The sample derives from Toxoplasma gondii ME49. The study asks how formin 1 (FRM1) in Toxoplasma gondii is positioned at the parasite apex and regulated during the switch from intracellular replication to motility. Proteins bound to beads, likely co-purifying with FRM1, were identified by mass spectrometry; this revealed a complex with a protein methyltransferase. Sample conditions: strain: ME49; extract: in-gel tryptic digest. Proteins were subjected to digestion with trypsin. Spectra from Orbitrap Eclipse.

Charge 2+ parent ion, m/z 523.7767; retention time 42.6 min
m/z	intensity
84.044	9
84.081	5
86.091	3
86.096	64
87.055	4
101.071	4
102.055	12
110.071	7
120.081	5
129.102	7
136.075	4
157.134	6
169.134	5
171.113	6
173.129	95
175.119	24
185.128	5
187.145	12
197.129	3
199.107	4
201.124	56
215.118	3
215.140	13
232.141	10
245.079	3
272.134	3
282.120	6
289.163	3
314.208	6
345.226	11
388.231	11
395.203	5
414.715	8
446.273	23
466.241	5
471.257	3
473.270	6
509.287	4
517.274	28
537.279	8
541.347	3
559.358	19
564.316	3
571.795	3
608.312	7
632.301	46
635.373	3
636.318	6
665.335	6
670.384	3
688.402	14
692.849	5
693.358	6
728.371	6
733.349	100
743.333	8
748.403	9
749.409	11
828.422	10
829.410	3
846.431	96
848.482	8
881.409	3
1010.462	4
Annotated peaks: imm. E-18 at 84.044 | imm. L/I at 86.096 | imm. N at 87.055 | imm. E at 102.055 | a2 at 173.129 | y1 at 175.119 | int(LT-28) at 187.145 | int(LT-18) at 197.129 | b2 at 201.124 | int(LT) at 215.140 | int(DE) at 245.079 | y2-17 at 272.134 | y2 at 289.163 | b3 at 314.208 | y3 at 388.231 | y7-18^2 at 414.715 | y8-18^2 at 471.257 | y4 at 517.274 | y5 at 632.301 | y6 at 733.349 | y7-18 at 828.422 | y7-17 at 829.410 | y7 at 846.431
Rank 1: SLLTDEVNR, very strong, 99%
PTMs: none
Precursor mass error: -1.5 ppm
Bonds covered: 7 of 8
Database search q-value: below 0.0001
Taxon: Toxoplasma gondii
Order taken from the database: S1-L2